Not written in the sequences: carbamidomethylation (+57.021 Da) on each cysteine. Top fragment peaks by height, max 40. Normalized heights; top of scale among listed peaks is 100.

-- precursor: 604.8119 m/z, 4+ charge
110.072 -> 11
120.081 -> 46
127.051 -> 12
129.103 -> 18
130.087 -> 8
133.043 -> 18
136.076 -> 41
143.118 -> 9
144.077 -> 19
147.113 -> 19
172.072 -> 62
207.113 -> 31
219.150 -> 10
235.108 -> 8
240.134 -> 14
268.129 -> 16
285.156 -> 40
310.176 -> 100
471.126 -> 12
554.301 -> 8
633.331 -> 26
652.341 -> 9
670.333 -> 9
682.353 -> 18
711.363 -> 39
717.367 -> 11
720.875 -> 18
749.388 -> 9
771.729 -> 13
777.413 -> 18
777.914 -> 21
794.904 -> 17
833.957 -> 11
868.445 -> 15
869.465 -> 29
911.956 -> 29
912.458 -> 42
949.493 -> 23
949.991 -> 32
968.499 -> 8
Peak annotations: [(147.113, "y1"), (310.176, "y2"), (652.341, "y10++"), (720.875, "y11++"), (777.413, "y12++"), (833.957, "y13++"), (949.493, "y15++"), (633.331, "y15+++"), (682.353, "y16+++"), (711.363, "y17+++"), (172.072, "b2"), (285.156, "b3"), (129.103, "y1-H2O"), (130.087, "y1-NH3"), (268.129, "b3-NH3"), (144.077, "a2"), (207.113, "int. SF-CO"), (235.108, "int. SF"), (110.072, "Imm-H"), (120.081, "Imm-F"), (133.043, "Imm-C(cam)"), (136.076, "Imm-Y"), (777.914, "y12++ M+1"), (949.991, "y15++ M+1")]
Likeliest peptide: NGLSFCAILHHFRPDLIDYK
Certainty: 0.99
Calculated mass: 2415.2158 Da
Mass error: +1.1 ppm
Matched intensity: 73%
Backbone bonds with an ion: 10 of 19
Measured neutral mass: 2415.218 Da

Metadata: Organism(s): Homo sapiens. Experimental condition: strain: Jurkat; extract: K-GG peptide immunoprecipitation; method: SILAC triple labelling (light/medium/heavy), basic reversed-phase fractionation; fraction: basic reversed-phase fraction 4. Digestion of the proteins employed trypsin. Peptide fragmentation: HCD.